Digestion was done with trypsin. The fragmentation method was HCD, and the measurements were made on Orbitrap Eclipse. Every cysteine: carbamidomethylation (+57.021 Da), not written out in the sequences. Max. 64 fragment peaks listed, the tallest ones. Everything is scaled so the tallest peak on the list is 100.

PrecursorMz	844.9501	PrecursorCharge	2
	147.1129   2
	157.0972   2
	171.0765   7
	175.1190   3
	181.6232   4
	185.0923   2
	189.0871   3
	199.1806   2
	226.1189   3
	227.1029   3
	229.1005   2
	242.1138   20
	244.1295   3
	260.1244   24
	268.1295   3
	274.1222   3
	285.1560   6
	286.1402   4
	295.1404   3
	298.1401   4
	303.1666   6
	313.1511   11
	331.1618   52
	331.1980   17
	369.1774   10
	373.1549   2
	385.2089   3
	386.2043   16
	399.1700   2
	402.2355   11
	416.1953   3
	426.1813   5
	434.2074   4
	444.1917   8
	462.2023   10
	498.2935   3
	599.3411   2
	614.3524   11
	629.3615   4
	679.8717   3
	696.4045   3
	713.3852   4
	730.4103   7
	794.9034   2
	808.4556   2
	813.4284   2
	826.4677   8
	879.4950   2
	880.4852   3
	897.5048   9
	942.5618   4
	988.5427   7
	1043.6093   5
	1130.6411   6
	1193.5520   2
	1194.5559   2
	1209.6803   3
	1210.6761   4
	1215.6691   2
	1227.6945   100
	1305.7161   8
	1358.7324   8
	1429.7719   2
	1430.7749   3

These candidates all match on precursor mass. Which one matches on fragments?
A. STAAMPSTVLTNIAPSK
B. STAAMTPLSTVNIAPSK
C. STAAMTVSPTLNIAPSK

A, sequence STAAMPSTVLTNIAPSK. A count of matched b and y ions gives 17 for A, 13 for B and 13 for C.

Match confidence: 99%
Matched peaks:
1227.69 y12
331.16 b4
260.12 b3
242.11 b3-H2O
331.20 y3
313.15 b4-H2O
402.24 y4
614.35 y12(2+)
462.20 b5
1358.73 y13
444.19 b5-H2O
826.47 y8-NH3
730.41 y7
171.08 b2-H2O
303.17 a4
1130.64 y11
1043.61 y10
1210.68 y12-NH3
713.39 y7-NH3
286.14 PST internal
942.56 y9
629.36 y6
434.21 a5
679.87 y13(2+)
1430.77 y14 iso1
1209.68 y12-H2O
274.12 AAM internal
189.09 b2
498.29 y5-NH3
385.21 y4-NH3
244.13 TAA internal
268.13 PST-H2O internal
226.12 TAA-H2O internal
1429.77 y14
185.09 PS internal
157.10 PS-CO internal
229.10 MP internal
147.11 y1
599.34 PSTVLT internal